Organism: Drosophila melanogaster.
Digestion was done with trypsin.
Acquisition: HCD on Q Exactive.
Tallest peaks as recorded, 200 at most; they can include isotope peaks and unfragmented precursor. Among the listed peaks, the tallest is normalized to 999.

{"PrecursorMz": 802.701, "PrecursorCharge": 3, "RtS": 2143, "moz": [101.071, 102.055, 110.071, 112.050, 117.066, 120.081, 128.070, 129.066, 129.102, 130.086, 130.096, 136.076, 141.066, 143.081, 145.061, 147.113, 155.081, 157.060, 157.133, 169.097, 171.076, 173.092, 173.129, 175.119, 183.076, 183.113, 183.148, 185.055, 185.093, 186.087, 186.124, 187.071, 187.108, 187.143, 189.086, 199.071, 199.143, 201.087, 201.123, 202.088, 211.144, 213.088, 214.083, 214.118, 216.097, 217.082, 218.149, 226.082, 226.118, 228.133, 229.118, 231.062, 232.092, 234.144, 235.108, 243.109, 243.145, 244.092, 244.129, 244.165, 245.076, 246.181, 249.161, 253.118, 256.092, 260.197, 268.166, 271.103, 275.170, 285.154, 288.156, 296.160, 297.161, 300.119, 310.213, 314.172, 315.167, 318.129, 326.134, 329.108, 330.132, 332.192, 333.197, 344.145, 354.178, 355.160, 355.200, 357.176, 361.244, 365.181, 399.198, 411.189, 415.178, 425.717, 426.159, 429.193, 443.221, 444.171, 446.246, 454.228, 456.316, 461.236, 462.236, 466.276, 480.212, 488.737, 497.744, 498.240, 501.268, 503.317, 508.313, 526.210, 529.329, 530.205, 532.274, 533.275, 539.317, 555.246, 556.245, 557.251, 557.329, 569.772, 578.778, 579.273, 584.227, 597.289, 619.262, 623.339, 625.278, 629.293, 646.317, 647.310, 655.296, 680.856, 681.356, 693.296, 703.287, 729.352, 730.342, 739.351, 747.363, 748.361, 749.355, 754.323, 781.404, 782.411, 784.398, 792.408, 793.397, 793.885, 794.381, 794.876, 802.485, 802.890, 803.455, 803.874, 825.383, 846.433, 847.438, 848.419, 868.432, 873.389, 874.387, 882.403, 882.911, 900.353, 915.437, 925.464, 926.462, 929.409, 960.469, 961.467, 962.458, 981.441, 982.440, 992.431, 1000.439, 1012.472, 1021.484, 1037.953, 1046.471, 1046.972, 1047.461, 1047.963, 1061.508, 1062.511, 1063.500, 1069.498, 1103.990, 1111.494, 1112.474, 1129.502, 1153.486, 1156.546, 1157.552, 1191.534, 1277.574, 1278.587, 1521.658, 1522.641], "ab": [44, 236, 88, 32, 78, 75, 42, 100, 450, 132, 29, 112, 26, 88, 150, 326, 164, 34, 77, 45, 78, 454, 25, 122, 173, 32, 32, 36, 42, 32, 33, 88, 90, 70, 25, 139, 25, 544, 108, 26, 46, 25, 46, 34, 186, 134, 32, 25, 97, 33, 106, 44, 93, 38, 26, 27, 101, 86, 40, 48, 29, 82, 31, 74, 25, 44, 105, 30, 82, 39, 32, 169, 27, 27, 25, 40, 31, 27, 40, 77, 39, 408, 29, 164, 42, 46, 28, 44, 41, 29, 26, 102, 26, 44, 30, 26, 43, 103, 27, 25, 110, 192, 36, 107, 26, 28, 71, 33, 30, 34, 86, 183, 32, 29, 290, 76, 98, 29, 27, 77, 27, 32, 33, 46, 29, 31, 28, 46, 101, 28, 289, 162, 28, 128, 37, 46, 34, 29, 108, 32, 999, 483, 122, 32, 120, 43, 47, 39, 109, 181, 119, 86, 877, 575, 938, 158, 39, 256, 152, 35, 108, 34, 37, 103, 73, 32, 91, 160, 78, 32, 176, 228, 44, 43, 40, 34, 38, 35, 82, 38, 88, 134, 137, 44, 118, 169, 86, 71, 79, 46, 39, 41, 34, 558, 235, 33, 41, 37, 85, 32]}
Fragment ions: 101.071 internal GA-CO; 102.055 a(1); 129.066 internal GA; 129.102 y(1)-H2O; 130.086 y(1)-NH3; 147.113 y(1); 173.092 a(2); 183.076 b(2)-H2O; 186.087 internal NA; 186.124 internal VN-CO; 187.071 internal EG; 189.086 internal ES-CO; 199.071 internal ES-H2O; 201.087 b(2); 201.123 y(2)-NH3; 202.088 b(2) isotope; 214.118 internal VN; 216.097 internal TN; 217.082 internal ES; 218.149 y(2); 226.082 internal EGG-H2O; 229.118 internal ID; 231.062 internal DD; 243.145 internal NK; 244.092 internal EGG; 244.129 internal KN[Deamidated]; 245.076 internal N[Deamidated]E; 275.170 y(3); 296.160 b(3)-H2O; 297.161 b(3)-H2O isotope; 300.119 internal SET-H2O; 314.172 b(3); 315.167 y(4)-NH3; 318.129 internal SET; 330.132 internal DDV; 332.192 y(4); 333.197 y(4) isotope; 344.145 internal IDD; 365.181 y(8)-H2O++; 411.189 b(4)-H2O; 429.193 b(4); 443.221 b(8)++; 444.171 internal DDVN; 461.236 y(5); 462.236 y(5) isotope; 526.210 b(5)-H2O; 532.274 y(6); 533.275 y(6) isotope; 625.278 b(6)-H2O; 629.293 y(7)-NH3; 646.317 y(7); 729.352 y(8)-H2O; 730.342 y(8)-NH3; 747.363 y(8); 748.361 y(8) isotope; 825.383 y(16)++; 846.433 y(9); 847.438 y(9) isotope; 873.389 y(17)-H2O++; 882.403 y(17)++; 882.911 y(17)++ isotope; 929.409 b(17)-NH3++; 960.469 y(10); 1000.439 b(9); 1037.953 b(19)++; 1046.972 y(20)++; 1061.508 y(11); 1111.494 b(10)-H2O; 1112.474 b(10)-NH3; 1129.502 b(10); 1277.574 y(13); 1278.587 y(13) isotope; 1521.658 y(15)
Best candidate: EAIDDVNKN[Deamidated]ESETNVTNAEGGAK
Probability: 55%
Alternatives: EAIDDVN[Deamidated]KNESETNVTNAEGGAK (40%)
From protein: LD07162p (vig, Q9V426)
Species: Drosophila melanogaster
Measured neutral mass: 2405.081 Da